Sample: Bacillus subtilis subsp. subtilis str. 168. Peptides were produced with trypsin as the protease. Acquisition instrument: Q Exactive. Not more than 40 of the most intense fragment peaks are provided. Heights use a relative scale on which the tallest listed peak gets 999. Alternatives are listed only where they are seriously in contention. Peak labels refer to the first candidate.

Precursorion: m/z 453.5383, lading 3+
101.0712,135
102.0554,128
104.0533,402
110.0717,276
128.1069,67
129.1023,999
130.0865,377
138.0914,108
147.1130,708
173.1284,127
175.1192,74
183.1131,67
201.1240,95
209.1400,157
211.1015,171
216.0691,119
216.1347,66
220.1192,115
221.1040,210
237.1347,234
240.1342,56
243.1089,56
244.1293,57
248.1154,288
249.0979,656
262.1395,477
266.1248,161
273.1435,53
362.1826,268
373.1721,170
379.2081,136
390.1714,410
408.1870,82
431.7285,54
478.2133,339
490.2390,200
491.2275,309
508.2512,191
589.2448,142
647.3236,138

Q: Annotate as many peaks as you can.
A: a1 at 101.07, immonium E at 102.06, immonium M at 104.05, immonium H at 110.07, y1-18 at 129.10, y1-17 at 130.09, y1 at 147.11, internal NQ at 243.11, y2-18 at 244.13, b2-18 at 248.12, b2-17 at 249.10, y2 at 262.14, b2 at 266.12, b3-17 at 362.18, y3-18 at 373.17, b3 at 379.21, y4 at 478.21, b4-18 at 490.24, b4-17 at 491.23, b4 at 508.25, y5-17 at 589.24

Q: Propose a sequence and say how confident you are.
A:
- QHIEMNQSEDK: secure

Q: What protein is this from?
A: Uncharacterized protein YvfG (yvfG, P71066), residues 16 to 26.

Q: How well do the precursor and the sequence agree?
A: The m/z should be 453.5384 in theory, so the error is -0.1 ppm.

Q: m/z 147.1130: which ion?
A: Identity of m/z 147.1130: y1 - the last residue (K), charge 1+.

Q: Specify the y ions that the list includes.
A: y1, y2 and y4.